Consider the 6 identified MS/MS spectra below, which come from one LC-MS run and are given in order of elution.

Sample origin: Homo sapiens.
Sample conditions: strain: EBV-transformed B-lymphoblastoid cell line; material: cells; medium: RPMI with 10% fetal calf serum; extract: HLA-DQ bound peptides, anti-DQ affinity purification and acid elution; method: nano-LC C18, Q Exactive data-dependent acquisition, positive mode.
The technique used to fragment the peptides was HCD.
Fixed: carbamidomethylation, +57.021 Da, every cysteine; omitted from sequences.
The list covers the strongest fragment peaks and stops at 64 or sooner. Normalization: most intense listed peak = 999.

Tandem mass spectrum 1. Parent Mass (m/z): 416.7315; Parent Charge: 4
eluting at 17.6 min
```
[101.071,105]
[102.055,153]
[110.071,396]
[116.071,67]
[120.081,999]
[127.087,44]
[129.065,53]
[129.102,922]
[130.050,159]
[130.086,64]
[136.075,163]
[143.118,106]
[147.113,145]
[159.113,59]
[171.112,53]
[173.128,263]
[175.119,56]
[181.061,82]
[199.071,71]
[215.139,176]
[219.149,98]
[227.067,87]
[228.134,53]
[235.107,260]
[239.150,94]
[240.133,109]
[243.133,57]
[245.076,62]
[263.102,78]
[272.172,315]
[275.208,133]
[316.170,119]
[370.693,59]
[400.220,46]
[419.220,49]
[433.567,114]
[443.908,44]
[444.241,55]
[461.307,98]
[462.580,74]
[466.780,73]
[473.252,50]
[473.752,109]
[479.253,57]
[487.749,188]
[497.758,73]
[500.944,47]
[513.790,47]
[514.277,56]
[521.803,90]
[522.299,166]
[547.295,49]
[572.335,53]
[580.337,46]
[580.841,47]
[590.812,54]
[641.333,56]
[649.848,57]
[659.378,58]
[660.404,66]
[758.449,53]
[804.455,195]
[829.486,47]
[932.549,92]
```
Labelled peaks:
101.071  immonium Q
102.055  immonium E
120.081  immonium F
129.102  y1-H2O
130.086  y1-NH3
147.113  y1
215.139  a2
243.133  b2
275.208  y2
461.307  y4
466.780  y9(2+)
521.803  y10-H2O(2+)
522.299  y10-NH3(2+)
572.335  y5-NH3
580.337  y11(2+)
580.841  y11(2+)+i
660.404  y6
804.455  y8
932.549  y9
What it could be:
#1 IEDFVQKGSAQSVKK	0.99
Measured neutral mass: 1662.897 Da

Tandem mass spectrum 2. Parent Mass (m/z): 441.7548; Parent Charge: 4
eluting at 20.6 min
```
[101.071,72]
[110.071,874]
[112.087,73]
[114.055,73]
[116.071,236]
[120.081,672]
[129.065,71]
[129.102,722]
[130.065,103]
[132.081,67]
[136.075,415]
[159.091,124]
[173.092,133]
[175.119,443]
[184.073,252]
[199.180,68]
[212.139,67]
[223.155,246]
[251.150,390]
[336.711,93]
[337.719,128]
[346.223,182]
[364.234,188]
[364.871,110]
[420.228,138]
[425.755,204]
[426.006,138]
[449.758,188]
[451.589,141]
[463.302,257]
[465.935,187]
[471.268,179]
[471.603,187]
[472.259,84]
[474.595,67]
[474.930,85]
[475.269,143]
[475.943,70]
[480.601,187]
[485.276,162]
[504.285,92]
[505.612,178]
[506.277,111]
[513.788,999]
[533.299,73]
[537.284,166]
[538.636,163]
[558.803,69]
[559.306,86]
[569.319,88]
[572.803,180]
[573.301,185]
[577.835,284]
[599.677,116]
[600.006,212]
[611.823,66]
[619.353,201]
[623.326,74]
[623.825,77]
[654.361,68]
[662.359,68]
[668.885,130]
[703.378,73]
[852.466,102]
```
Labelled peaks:
110.071  immonium H
112.087  immonium R-NH3
175.119  y1
223.155  a2
251.150  b2
336.711  y5(2+)
346.223  b3-H2O
364.234  b3
364.871  b10(3+)
425.755  prec-CH4SO(4+)
426.006  prec-CH4SO(4+)+i
449.758  y7(2+)
463.302  b4
485.276  y8(2+)
513.788  y9(2+)
569.319  y10-NH3(2+)
577.835  y10(2+)
What it could be:
#1 HLLVM(ox)KGAPERILDR	0.90
#2 HLLVM(ox)KGAPERVLER	0.05
Measured neutral mass: 1762.990 Da

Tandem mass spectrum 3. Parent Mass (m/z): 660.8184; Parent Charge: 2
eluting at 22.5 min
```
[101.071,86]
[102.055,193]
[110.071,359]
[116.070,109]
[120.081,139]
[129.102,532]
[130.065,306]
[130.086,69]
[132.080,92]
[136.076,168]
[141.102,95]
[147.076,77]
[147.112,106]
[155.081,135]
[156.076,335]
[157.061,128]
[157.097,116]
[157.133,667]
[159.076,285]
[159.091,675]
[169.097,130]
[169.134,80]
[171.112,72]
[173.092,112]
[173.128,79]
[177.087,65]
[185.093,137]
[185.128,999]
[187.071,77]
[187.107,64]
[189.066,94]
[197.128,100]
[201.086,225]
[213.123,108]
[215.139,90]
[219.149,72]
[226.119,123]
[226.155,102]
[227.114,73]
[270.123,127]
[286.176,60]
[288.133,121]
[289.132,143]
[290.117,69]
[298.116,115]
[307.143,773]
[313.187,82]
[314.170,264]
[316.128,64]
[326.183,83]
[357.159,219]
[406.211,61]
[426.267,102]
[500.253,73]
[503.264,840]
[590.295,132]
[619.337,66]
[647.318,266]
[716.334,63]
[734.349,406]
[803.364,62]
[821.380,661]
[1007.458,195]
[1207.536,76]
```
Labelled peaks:
102.055  immonium E
129.102  y1-H2O
130.086  y1-NH3
147.112  y1
157.097  SP-CO internal
157.133  a2
159.091  immonium W
169.134  PV-CO internal
173.092  AE-CO internal
185.093  SP internal
185.128  b2
197.128  PV internal
201.086  AE internal
286.176  a3
288.133  EW-CO internal
289.132  y2-H2O
290.117  y2-NH3
298.116  EW-H2O internal
307.143  y2
314.170  b3
316.128  EW internal
357.159  PVC internal
406.211  y3
500.253  b4
503.264  y4
590.295  y5
647.318  y6
716.334  y7-H2O
734.349  y7
803.364  y8-H2O
821.380  y8
1007.458  y9
1207.536  y11
What it could be:
#1 IAEWSSGSPVCK	0.99
Measured neutral mass: 1319.622 Da

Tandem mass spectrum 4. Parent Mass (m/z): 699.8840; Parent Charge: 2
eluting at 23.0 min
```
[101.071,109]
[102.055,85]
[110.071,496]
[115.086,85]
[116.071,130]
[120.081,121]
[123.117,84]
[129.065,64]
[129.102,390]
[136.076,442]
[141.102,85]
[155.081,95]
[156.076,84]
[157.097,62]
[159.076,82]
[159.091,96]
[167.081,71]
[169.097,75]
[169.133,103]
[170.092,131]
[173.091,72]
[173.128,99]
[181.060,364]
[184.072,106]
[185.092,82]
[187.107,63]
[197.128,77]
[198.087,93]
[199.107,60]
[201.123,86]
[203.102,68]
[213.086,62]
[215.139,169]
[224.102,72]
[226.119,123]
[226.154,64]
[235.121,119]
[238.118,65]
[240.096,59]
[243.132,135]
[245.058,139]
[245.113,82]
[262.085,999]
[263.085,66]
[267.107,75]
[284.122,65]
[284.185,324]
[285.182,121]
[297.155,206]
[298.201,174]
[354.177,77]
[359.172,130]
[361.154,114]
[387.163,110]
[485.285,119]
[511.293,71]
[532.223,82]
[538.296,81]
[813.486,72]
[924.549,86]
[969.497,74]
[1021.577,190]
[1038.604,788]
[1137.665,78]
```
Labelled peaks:
101.071  immonium Q
198.087  b2-CH4SO
245.058  b2-NH3
262.085  b2
297.155  b3-CH4SO
354.177  PQQ internal
361.154  b3
511.293  y9-NH3(2+)
538.296  PQQAL internal
813.486  y7
1021.577  y9-NH3
1038.604  y9
1137.665  y10
What it could be:
#1 NM(ox)VPQQALVIRN	0.90
Measured neutral mass: 1397.753 Da

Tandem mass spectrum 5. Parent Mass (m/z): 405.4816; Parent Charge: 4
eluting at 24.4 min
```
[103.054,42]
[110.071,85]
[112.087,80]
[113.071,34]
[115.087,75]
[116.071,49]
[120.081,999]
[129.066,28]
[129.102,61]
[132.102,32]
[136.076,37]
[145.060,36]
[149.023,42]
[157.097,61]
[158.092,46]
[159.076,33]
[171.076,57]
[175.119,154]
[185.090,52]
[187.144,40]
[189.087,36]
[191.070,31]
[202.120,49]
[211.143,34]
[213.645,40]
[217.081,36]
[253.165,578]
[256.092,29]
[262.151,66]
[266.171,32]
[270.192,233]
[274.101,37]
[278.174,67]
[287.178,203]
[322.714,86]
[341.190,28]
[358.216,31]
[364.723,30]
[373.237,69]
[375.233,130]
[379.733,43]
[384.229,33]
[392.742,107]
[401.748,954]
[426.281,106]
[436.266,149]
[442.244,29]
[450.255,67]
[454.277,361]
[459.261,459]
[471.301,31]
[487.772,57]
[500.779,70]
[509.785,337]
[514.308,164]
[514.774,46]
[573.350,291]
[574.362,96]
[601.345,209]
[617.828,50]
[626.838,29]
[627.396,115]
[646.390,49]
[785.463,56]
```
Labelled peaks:
112.087  immonium R-NH3
120.081  immonium F
157.097  PS-CO internal
158.092  y1-NH3
159.076  GT internal
175.119  y1
185.090  PS internal
189.087  TD-CO internal
217.081  TD internal
253.165  b2-NH3
256.092  TDG-H2O internal
262.151  y2
266.171  y4(2+)
270.192  b2
274.101  TDG internal
322.714  y5(2+)
341.190  RPS internal
364.723  y6-NH3(2+)
373.237  y6(2+)
375.233  y3
392.742  y7-H2O(2+)
401.748  y7(2+)
426.281  a4
436.266  b4-H2O
450.255  y8-H2O(2+)
454.277  b4
459.261  y8(2+)
500.779  y9-H2O(2+)
509.785  y9(2+)
514.308  y4-NH3
573.350  a5
601.345  b5
617.828  y11-H2O(2+)
626.838  y11(2+)
627.396  y5-NH3
785.463  y7-NH3
What it could be:
#1 LRPSFTDGTIRLSR	0.99
Measured neutral mass: 1617.897 Da

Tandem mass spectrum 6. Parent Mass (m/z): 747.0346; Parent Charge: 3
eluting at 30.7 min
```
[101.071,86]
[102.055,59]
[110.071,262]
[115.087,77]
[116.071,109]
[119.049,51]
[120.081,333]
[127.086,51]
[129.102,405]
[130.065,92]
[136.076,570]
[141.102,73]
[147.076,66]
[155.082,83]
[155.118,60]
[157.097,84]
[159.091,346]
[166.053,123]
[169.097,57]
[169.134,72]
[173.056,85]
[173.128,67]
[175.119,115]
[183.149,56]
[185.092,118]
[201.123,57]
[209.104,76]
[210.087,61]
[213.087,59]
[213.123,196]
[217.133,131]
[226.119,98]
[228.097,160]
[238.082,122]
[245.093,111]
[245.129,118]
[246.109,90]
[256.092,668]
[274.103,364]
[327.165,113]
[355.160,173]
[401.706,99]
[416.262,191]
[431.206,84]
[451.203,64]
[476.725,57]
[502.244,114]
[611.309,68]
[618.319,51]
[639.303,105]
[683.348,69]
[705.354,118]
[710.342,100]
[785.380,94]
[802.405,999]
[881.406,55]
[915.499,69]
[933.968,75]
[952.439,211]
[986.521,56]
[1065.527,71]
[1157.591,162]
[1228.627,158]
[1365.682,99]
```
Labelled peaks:
101.071  immonium Q
110.071  immonium H
120.081  immonium F
157.097  PS-CO internal
159.091  immonium W
173.056  b2
173.128  TV-CO internal
175.119  y1
185.092  PS internal
201.123  TV internal
209.104  AH internal
217.133  PF-CO internal
245.129  PF internal
246.109  a3
256.092  b3-H2O
274.103  b3
355.160  b4-H2O
401.706  y7(2+)
416.262  y3
431.206  PFW internal
502.244  PFWA internal
618.319  y5
639.303  PFWAH internal
683.348  y13(2+)
705.354  y6
710.342  b14-H2O(2+)
785.380  y7-NH3
802.405  y7
915.499  y8
933.968  y17(2+)
986.521  y9
1157.591  y11
1228.627  y12
1365.682  y13
What it could be:
#1 DGTVPFWAHAGNAIPSSDQIR	0.99
Measured neutral mass: 2238.082 Da